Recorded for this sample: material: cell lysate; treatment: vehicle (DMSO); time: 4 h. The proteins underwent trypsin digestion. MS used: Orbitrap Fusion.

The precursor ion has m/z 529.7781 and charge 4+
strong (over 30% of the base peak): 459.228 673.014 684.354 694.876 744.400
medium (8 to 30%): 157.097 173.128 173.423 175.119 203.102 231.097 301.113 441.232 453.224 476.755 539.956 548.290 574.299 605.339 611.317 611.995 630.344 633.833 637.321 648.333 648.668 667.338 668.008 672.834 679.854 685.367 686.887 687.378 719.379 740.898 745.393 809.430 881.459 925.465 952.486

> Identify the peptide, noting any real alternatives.
VGQDVHITGGSLAHAVNEGVR 0.99

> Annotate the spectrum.
b2 = 157.097 | y1 = 175.119 | int GQD = 301.113 | y8²⁺ = 441.232 | y9²⁺ = 476.755 | y16³⁺ = 539.956 | y5 = 574.299 | y18³⁺ = 611.317 | y13²⁺ = 633.833 | y20³⁺ = 673.014 | y14²⁺ = 684.354 | y15²⁺ = 740.898 | y7 = 744.400 | y16²⁺ = 809.430 | y8 = 881.459 | y9 = 952.486